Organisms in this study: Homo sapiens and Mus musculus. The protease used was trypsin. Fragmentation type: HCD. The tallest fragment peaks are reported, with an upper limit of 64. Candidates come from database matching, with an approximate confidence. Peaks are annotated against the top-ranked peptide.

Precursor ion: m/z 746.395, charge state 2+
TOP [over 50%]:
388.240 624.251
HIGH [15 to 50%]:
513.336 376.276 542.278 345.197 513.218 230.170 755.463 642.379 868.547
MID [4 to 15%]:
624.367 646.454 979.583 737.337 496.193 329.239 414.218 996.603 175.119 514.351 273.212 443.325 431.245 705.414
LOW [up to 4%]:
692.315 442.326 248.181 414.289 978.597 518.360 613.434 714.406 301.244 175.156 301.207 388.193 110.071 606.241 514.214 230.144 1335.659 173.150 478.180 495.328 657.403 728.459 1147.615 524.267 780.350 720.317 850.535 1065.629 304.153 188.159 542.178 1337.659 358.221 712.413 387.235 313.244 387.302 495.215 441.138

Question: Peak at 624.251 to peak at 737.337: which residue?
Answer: The spacing of 113.086 matches leucine or isoleucine (L/I), whose residue mass is 113.084.

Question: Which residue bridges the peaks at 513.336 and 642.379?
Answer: Observed difference: 129.043. Matching residue: glutamate (E). Residue mass: 129.043.

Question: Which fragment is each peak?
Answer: y1 (376.276), y2 (513.336), y3 (642.379), y4 (755.463), y5 (868.547), y6 (996.603), b1 (345.197), b2 (496.193), b3 (624.251), b4 (737.337), y2-H2O (495.328), y3-H2O (624.367), y5-H2O (850.535), y6-H2O (978.597), y6-NH3 (979.583), b2-H2O (478.180), b3-H2O (606.241), imm(H) (110.071), intact tag (230.170)

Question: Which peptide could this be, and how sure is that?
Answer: {"[TMT6plex]-DC[Trioxidation]QLLEHK[TMT6plex]": 0.90}